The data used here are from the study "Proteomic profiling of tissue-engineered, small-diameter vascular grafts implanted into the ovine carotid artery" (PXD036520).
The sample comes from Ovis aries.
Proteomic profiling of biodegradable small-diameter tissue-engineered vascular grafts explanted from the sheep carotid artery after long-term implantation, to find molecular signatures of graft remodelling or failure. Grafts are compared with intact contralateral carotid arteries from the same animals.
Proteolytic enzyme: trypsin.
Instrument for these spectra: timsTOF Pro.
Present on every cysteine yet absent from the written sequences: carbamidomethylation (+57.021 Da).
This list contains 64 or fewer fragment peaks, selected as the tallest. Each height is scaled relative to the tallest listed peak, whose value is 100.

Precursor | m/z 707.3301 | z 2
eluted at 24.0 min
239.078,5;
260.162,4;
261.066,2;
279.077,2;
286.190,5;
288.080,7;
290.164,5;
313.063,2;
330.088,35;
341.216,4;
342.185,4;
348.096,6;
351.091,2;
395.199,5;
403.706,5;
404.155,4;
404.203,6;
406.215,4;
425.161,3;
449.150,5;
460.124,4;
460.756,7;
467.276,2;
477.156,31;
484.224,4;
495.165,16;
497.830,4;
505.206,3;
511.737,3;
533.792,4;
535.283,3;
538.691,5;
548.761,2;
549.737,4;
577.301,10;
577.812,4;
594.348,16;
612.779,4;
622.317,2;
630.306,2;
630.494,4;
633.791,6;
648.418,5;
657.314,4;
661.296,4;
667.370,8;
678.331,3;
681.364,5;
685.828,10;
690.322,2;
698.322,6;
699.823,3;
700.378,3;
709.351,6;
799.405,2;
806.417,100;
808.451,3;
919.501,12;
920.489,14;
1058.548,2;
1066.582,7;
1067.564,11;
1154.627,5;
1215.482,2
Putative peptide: [+43.0058]-GCSFLPDQYRK
Certainty: strong, 90%
Modified residues: carbamylation on the N-terminus
Elemental formula: C61H92N18O19S
Monoisotopic mass: 1412.6507 Da
Intensity explained: 54%
Bond coverage: 6 of 10
Observed mass: 1412.646 Da
Order not shown by the fragments: D7-K11
Marked peaks:
- 261.066: b2
- 286.190: y2-NH3
- 330.088: b3-H2O
- 348.096: b3
- 395.199: y6-NH3++
- 403.706: y6++
- 477.156: b4-H2O
- 495.165: b4
- 533.792: y8++
- 577.301: y9++
- 657.314: y10++
- 698.322: prec-H2O++
- 709.351: y5
- 806.417: y6
- 919.501: y7
- 1066.582: y8